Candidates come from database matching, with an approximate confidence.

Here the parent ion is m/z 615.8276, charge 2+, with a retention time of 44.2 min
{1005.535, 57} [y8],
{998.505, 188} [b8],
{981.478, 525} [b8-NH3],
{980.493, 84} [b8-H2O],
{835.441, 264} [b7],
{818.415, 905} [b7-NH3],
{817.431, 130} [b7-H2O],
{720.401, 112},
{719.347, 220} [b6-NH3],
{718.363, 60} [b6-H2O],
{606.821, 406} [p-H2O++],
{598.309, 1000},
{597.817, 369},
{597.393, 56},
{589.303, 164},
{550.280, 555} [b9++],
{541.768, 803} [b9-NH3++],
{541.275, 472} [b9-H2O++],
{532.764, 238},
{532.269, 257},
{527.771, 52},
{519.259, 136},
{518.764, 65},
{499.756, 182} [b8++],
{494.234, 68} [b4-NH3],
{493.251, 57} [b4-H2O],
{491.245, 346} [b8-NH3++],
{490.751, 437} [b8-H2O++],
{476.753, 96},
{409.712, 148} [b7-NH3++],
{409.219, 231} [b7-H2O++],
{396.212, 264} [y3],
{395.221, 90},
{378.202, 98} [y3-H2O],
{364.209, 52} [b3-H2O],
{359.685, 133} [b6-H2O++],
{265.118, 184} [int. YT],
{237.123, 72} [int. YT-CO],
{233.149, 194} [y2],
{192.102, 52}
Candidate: QPREPQVYTL (0.99)
Modifications: none
Chemical formula: C55H87N15O17
Theoretical neutral mass: 1229.6404 Da
Explained intensity: 73%
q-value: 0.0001
Residues the ladder does not order: Q1-P2, R3-V7

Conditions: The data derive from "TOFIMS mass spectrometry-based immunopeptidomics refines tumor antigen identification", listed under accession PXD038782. In terms of species, the sample is from Homo sapiens. Recorded for this sample: extract: HLA ligand immunoaffinity purification; method: Orbitrap Fusion Lumos DDA. Protease treatment was omitted before the peptides were measured. The peptide ions were fragmented by CID.